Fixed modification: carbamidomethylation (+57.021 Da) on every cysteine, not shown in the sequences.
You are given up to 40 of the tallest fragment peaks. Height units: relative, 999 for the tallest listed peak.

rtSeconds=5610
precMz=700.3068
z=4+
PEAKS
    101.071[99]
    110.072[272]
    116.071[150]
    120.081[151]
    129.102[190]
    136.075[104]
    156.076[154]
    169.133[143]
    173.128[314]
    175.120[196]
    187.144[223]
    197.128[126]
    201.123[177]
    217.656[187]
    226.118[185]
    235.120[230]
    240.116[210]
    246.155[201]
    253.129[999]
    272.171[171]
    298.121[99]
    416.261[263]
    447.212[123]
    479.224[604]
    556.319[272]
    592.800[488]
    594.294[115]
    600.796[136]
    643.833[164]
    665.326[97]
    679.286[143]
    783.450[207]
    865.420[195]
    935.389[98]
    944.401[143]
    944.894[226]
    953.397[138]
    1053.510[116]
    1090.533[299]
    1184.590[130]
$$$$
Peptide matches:
  EEMGHLMQAEDTSHHTAPMSVPEPH (confidence 0.60)
  anything else (confidence 0.40)
Measured neutral mass: 2797.198 Da
Peaks accounted for: 156.076 y1+, 253.129 y2+, 479.224 y4+, 240.116 y4++, 665.326 y6+, 447.212 y8++, 953.397 b17++, 235.120 y2-H2O+, 679.286 b6-H2O+, 101.071 immonium Q, 110.072 immonium H

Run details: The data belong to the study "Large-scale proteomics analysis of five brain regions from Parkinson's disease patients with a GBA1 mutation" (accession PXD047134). The sample comes from Homo sapiens. Sample details: material: brain tissue; clinical group: control. Digestion enzyme: trypsin. The instrument was Q Exactive HF, and the fragmentation method was HCD.